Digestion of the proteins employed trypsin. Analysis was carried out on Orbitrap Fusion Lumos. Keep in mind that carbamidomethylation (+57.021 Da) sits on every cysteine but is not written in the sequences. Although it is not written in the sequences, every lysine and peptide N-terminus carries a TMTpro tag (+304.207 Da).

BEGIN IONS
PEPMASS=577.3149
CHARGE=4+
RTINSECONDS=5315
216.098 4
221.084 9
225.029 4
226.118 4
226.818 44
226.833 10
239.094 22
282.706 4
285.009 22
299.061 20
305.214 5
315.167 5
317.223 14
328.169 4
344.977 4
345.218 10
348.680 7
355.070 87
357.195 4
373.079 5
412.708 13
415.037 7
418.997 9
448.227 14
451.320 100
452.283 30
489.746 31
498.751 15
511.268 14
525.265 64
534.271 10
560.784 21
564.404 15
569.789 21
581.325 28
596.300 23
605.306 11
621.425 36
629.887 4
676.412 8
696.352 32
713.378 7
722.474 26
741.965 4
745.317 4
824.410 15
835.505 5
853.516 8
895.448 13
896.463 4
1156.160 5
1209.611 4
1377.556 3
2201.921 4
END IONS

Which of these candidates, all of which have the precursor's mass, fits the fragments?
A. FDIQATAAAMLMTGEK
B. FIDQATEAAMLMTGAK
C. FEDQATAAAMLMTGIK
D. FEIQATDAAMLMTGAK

FEDQATAAAMLMTGIK, option C.

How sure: almost certain, 99%
Peaks accounted for: 451.320 = y1; 621.425 = y3; 696.352 = b3; 452.283 = b1; 581.325 = b2; 722.474 = y4; 564.404 = y2; 824.410 = b4; 895.448 = b5; 853.516 = y5; 305.214 = tag ion; 315.167 = internal ATAA; 835.505 = y5-H2O; 1209.611 = b9; 282.706 = y2++